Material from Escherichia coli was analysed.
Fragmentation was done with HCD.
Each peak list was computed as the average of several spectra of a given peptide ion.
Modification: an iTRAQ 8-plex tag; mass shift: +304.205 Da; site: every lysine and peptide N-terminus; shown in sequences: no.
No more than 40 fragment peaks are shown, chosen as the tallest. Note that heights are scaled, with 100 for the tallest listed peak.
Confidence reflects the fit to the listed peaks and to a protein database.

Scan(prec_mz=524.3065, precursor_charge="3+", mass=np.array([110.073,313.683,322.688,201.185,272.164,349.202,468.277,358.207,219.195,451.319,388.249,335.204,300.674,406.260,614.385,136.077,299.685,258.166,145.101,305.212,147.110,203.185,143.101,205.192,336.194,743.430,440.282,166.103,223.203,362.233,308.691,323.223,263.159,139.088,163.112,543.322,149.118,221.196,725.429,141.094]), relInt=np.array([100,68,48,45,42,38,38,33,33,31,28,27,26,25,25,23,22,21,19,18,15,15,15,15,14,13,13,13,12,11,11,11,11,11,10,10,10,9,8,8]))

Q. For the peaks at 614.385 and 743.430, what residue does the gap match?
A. Difference 129.045, in line with glutamate (E) (residue mass 129.043).

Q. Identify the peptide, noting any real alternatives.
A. THTALEYK [very strong]

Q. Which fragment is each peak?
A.
- y1 +K, 451.319
- y2 +Y, 614.385
- y3 +E, 743.430
- b1 +T, 406.260
- b2 +H, 543.322
- b2++, 272.164
- b3++ +T, 322.688
- b4++ +A, 358.207
- b2-H2O++, 263.159
- b3-H2O++, 313.683
- b4-H2O++, 349.202
- immonium H, 110.073
- immonium Y, 136.077
- whole tag, 305.212